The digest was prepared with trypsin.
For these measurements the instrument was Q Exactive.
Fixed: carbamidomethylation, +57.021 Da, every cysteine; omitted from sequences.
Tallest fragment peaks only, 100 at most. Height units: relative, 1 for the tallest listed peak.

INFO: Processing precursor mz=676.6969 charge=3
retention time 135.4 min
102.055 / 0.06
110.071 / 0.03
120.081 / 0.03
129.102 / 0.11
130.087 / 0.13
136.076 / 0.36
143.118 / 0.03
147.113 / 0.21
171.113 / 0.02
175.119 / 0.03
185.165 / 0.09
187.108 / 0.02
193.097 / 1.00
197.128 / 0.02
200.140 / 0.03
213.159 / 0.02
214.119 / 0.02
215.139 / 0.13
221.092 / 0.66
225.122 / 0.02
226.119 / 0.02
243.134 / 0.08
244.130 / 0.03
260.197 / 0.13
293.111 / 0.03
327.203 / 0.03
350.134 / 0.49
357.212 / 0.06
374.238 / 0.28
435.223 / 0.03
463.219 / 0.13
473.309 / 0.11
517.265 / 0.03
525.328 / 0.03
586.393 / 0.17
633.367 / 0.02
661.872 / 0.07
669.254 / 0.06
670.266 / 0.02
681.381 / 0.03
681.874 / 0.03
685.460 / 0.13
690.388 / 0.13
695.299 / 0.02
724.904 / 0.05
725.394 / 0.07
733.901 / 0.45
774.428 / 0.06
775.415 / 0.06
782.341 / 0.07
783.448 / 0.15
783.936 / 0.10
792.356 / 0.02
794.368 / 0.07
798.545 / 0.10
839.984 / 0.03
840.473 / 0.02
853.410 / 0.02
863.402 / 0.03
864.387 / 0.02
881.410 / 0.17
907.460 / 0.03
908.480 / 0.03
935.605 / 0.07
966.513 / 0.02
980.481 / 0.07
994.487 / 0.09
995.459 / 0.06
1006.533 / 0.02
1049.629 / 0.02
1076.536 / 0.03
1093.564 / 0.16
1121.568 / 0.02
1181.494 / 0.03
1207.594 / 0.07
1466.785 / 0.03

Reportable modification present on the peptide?
Negative.

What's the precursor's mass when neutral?
First m/z − 1.00728, then × 3: 2027.069 Da.

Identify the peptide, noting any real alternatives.
GYELVSGGTDNHLVLVNLK
Estimated confidence: 99%

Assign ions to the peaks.
ion	m/z
a2	193.097
b2	221.092
b3	350.134
y14 2+	733.901
immonium Y	136.076
y3	374.238
y1	147.113
y5	586.393
y6	685.460
y13 2+	690.388
b4	463.219
y1-NH3	130.087
internal EL-CO	215.139
y2	260.197
y4	473.309
y1-H2O	129.102
y7	798.545
internal LV-CO	185.165
internal EL	243.134
y12 2+	661.872
y14-NH3 2+	725.394
y8	935.605
y3-NH3	357.212
y15-H2O 2+	774.428
immonium E	102.055
y14-H2O 2+	724.904
y14	1466.785
internal LVN	327.203
a4	435.223
y16 2+	839.984
internal YE	293.111
immonium H	110.071
y9 2+	525.328
internal VSG	244.130
y13-NH3 2+	681.874
y13-H2O 2+	681.381
internal LV	213.159
internal VN	214.119
internal VS	187.108
internal EL-H2O	225.122
y11 2+	633.367
internal VSG-H2O	226.119